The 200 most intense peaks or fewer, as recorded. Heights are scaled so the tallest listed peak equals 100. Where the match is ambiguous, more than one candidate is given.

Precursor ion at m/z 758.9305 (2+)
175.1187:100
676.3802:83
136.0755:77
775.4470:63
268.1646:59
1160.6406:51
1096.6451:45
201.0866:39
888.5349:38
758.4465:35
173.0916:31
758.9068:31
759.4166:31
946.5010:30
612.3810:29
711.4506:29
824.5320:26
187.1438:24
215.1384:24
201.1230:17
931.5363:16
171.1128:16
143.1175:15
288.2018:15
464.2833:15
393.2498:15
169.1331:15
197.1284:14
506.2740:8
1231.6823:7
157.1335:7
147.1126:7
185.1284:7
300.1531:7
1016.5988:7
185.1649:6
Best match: ATLAGSQLVGLAM[Oxidation]IR
P(correct): 99%
Alternatives: none in contention
Molecular formula: C65H117N19O20S
Precursor mass error: +1.4 ppm
Share of listed intensity explained: 67%
Order not shown by the fragments: A1-T2, G5-S6, G10-L11, A12-M13
Annotation: 175.1187 = y1, 288.2018 = y2, 506.2740 = y4, 676.3802 = y6, 775.4470 = y7, 888.5349 = y8, 1016.5988 = y9, 1160.6406 = y11, 1231.6823 = y12, 173.0916 = b2, 612.3810 = y6-CH4SO, 711.4506 = y7-CH4SO, 824.5320 = y8-CH4SO, 1096.6451 = y11-CH4SO, 268.1646 = b3-H2O, 143.1175 = internal GL-CO, 157.1335 = internal LA-CO, 171.1128 = internal GL, 185.1284 = internal LA, 187.1438 = internal TL-CO, 197.1284 = internal TL-H2O, 215.1384 = internal TL

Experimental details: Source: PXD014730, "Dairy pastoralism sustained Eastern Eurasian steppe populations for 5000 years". The sample was digested using trypsin. The peptides were measured on Q Exactive.